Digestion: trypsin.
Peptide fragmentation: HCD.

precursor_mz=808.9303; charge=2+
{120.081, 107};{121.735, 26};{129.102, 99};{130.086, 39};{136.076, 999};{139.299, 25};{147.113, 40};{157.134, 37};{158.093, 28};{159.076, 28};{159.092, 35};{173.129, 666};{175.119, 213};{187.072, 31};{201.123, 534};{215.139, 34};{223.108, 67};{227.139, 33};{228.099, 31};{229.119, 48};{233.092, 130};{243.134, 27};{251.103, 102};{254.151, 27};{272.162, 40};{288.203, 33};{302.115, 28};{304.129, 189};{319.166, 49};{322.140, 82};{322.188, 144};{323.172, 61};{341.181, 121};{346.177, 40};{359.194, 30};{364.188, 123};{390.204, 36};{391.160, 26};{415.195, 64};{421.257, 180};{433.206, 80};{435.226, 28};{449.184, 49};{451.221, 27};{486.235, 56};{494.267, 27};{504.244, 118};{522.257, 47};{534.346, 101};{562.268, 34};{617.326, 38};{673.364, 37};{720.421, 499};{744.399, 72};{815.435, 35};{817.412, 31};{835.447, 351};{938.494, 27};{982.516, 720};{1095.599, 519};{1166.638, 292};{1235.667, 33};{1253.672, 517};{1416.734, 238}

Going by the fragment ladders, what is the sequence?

The precursor at m/z 808.9303 with charge 2+ has a neutral mass of 1615.846 Da.

The y series goes from the C-terminus, and its starting value is water plus a proton (19.018):
y1 175.119: +156.101 = R
y2 322.188: +147.069 = F
y3 421.257: +99.069 = V
y4 534.346: +113.089 = L/I
y5 720.421: +186.075 = W
y6 835.447: +115.026 = D
y7 982.516: +147.069 = F
y8 1095.599: +113.083 = L/I
y9 1166.638: +71.039 = A
y10 1253.672: +87.034 = S
y11 1416.734: +163.062 = Y
From the last y ion up to MH+: 200.12 = a gap consistent with L/I + S, or T + V

b ladder from the N-terminus, baseline proton = 1.007:
b2 201.123: +200.116 = a gap consistent with L/I + S, or T + V
b3 364.188: +163.065 = Y
b4 451.221: +87.033 = S
b5 522.257: +71.036 = A

What the steps support is [200.116]YSALFDWLVFR; they leave the rest open. Each L may be isoleucine.

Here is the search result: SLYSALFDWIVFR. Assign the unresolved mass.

200.116 Da is SL, whose residues add up to 200.116.
Peptide mass: 1615.840 Da (calculated).

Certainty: 99%
Fragment matches: 120.081 imm F; 136.076 imm Y; 158.093 y1-NH3+; 159.076 int. SA; 159.092 imm W; 173.129 a2+; 175.119 y1+; 201.123 b2+; 223.108 int. YS-CO; 233.092 int. YS-H2O; 251.103 int. YS; 254.151 int. SAL-H2O; 272.162 int. SAL; 302.115 int. DW; 304.129 int. YSA-H2O; 322.140 int. YSA; 322.188 y2+; 346.177 b3-H2O+; 364.188 b3+; 421.257 y3+; 433.206 b4-H2O+; 435.226 int. LYSA; 449.184 int. FDW; 451.221 b4+; 504.244 b5-H2O+; 522.257 b5+; 534.346 y4+; 562.268 int. LFDW; 617.326 b6-H2O+; 720.421 y5+; 835.447 y6+; 982.516 y7+; 1095.599 y8+; 1166.638 y9+; 1235.667 y10-H2O+; 1253.672 y10+; 1416.734 y11+